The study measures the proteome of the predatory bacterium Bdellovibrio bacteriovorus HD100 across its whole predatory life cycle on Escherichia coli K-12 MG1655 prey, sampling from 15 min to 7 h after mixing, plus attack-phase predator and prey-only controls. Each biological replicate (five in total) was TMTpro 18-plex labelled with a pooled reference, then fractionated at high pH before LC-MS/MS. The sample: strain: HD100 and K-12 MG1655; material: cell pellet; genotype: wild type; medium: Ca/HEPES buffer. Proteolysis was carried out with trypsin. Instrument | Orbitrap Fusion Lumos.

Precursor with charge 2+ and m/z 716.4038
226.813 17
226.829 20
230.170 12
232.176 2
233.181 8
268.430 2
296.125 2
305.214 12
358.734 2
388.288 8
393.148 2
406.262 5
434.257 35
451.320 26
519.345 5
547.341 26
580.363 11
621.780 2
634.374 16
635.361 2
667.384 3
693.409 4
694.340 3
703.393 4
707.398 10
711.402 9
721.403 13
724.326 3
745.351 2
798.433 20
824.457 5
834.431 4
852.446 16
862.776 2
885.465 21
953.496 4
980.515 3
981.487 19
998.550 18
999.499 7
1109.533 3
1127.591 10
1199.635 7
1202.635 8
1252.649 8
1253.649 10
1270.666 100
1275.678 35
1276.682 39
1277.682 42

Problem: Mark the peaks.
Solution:
451.320 y1
580.363 y2
711.402 y3
798.433 y4
885.465 y5
998.550 y6
434.257 b1
547.341 b2
634.374 b3
721.403 b4
852.446 b5
981.487 b6
703.393 b4-H2O
834.431 b5-H2O
406.262 a1
519.345 a2
693.409 a4
953.496 a6
707.398 prec-H2O 2+
305.214 cleaved tag

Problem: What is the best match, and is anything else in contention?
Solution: [TMTpro]-ELSSMEK[TMTpro]
Confidence in the match: 99%

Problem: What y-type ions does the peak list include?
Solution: y1, y2, y3, y4, y5 and y6.

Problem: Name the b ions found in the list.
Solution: b1, b2, b3, b4, b5 and b6.

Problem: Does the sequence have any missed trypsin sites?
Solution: Missed cleavages: none.

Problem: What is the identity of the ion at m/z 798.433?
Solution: Identity of m/z 798.433: y4 - the last 4 residues (SMEK), charge 1+.